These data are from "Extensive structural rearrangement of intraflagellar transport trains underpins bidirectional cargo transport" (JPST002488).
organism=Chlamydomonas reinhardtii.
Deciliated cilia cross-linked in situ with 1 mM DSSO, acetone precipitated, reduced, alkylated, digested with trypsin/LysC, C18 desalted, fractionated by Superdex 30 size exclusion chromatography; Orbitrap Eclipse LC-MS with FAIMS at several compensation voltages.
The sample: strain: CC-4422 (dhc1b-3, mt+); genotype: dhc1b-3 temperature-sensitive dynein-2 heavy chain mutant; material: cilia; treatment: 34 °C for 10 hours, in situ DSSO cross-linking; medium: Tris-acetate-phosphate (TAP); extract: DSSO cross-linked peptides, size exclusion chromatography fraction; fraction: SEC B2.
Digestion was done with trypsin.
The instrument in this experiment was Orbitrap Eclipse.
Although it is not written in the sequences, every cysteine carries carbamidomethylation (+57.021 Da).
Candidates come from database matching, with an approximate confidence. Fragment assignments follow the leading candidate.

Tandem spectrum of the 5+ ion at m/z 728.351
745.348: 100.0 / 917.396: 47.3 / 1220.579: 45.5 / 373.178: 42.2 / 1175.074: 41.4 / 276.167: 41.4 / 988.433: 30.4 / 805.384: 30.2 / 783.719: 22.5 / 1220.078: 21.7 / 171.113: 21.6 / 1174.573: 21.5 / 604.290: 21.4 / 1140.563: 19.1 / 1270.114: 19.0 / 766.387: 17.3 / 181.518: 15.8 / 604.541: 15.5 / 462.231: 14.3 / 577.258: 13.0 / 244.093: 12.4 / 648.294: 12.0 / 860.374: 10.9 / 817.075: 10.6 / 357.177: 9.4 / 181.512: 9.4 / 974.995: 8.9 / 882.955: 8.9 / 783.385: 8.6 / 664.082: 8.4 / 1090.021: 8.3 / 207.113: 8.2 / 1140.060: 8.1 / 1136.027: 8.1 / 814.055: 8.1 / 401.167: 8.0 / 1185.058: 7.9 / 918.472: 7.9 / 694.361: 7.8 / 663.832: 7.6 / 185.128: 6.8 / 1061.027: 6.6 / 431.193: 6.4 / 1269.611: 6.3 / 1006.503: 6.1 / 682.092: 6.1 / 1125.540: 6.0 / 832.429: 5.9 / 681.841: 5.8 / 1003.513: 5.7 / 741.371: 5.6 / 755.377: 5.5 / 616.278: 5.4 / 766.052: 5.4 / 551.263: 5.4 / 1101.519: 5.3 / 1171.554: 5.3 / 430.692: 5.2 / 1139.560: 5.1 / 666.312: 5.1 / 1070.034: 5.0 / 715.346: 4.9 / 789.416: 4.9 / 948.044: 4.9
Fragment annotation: y2 +TR = 276.17 | y4 +AD = 462.23 | y5 +D = 577.26 | y6 +A = 648.29 | y7 +P = 745.35 | y7^2 = 373.18 | y8 +D = 860.37 | y8^2 = 430.69 | y9 +G = 917.40 | y10 +A = 988.43 | y11 +L = 1101.52 | y11^2 = 551.26 | b2 +VA = 171.11 | b4 +DD = 401.17 | b21^2 = 1139.56 | internal-AGD = 244.09 | internal-LAGD = 357.18 | b21^2 13C = 1140.06 | b21^2 13C2 = 1140.56
Peptide candidates:
  VADDPYIHFGDVVQLVHVDTGCVLAGDPADADTR (90%)
Modifications: only the fixed ones
Formula: C158H241N43O54S
Theoretical neutral mass: 3636.7155 Da
Explained intensity: 45%
Cleavages seen: 12 of 33
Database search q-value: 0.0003
From protein: Uncharacterized protein (CHLRE_13g564400v5, A8HRH3)
Residues: 60-93
Protein's organism: Chlamydomonas reinhardtii